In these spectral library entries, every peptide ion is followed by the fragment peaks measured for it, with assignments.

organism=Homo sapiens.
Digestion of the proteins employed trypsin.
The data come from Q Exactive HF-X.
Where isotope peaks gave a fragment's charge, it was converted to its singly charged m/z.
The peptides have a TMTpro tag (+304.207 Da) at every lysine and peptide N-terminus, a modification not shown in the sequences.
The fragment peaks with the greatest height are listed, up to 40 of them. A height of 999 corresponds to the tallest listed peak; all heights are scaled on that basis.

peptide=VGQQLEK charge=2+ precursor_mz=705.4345
  110.072 98
  175.119 145
  219.147 62
  230.170 333
  232.177 79
  233.180 132
  300.448 47
  305.214 387 "tag ion"
  323.225 103
  348.257 59
  376.288 204 "a1"
  388.288 97
  404.283 344 "b1"
  451.320 480 "y1"
  461.305 93 "b2"
  507.266 75
  561.368 62 "a3"
  580.363 212 "y2"
  589.364 178 "b3"
  660.400 55
  687.438 194
  693.447 155 "y3"
  717.422 257 "b4"
  804.484 49 "y4-NH3"
  821.506 77 "y4"
  830.507 148 "b5"
  959.549 186 "b6"
  1006.587 242 "y6"
  1105.657 57
  1177.687 48
  1185.566 78
  1231.698 103
  1237.716 79
  1248.729 464
  1249.624 163
  1250.727 102
  1254.742 999
  1255.643 132
  1409.765 107
  1409.866 730 "parent"
Match probability: 99%

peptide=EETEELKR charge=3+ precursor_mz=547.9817
  175.119 302 "y1"
  209.737 44
  230.170 93
  305.214 77 "tag ion"
  388.288 62
  434.257 69 "b1"
  563.301 71 "b2"
  590.395 49 "y2-NH3"
  664.348 49 "b3"
  720.505 56 "y3"
  793.391 103 "b4"
  849.548 81 "y4"
  922.434 115 "b5"
  934.494 104
  938.506 47
  939.512 58
  940.510 82
  1052.552 53
  1079.639 65 "y6"
  1208.682 82 "y7"
  1239.625 47
  1248.621 53
  1256.643 76
  1302.631 211
  1314.669 326
  1317.667 83
  1319.660 154
  1321.658 439
  1325.682 69
  1327.681 206
  1329.688 140
  1331.698 351
  1333.697 238
  1347.653 75
  1359.689 92
  1463.773 109
  1468.786 191
  1480.795 546
  1485.809 999
  1641.933 546 "parent"
Match probability: 99%

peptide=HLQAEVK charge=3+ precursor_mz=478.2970
  110.072 246 "imm. H"
  120.081 57
  175.119 148
  201.087 46 "int(AE)"
  207.643 282
  209.247 36
  209.256 72
  221.640 283 "b1++"
  230.170 149
  233.180 52
  248.194 47
  271.174 89
  300.448 35
  305.214 248 "tag ion"
  323.224 76
  414.279 292 "a1"
  442.274 999 "b1"
  451.320 488 "y1"
  527.362 36 "a2"
  536.303 75
  541.342 58
  550.389 114 "y2"
  555.358 244 "b2"
  564.404 53
  572.384 105
  612.379 84
  655.421 65 "a3"
  679.433 54 "y3"
  683.416 199 "b3"
  750.470 50 "y4"
  795.410 39
  800.424 58
  955.548 57
  1110.668 86
  1112.664 61
  1118.688 82
  1120.693 38
  1122.699 147
  1271.805 73
  1276.815 114
Match probability: 99%